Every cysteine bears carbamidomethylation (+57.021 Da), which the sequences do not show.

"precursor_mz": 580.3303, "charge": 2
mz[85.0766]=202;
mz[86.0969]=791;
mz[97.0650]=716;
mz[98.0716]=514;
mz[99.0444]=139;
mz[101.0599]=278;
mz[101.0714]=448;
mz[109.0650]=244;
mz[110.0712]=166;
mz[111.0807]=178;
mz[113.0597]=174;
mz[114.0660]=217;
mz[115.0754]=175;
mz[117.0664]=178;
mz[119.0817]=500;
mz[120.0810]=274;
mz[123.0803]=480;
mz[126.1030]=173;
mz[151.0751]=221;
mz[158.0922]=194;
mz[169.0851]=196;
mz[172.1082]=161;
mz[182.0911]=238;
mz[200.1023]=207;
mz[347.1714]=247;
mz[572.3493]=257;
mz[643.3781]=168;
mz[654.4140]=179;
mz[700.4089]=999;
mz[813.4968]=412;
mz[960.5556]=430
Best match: QAFLGAAAAALR
Probability: 90%
Mods: none
Chemical formula: C52H86N16O14
Calculated mass: 1158.6509 Da
Error: -4.2 ppm
Matched intensity: 49%
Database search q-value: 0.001
Organism: Chlamydomonas reinhardtii
Ions assigned: 572.35 y6; 643.38 y7; 700.41 y8; 813.50 y9; 960.56 y10; 200.10 b2; 347.17 b3; 158.09 y1-NH3; 182.09 b2-H2O; 101.07 a1; 172.11 a2; 86.10 imm. L/I; 120.08 imm. F

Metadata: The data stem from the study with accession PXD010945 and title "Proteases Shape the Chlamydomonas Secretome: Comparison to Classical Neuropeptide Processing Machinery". The sample was sourced from Chlamydomonas reinhardtii. Sample conditions: material: soluble secretome of mating gametes; extract: SDS-PAGE gel slice, tryptic digest. enzyme=trypsin. The spectra were recorded on Orbitrap Fusion.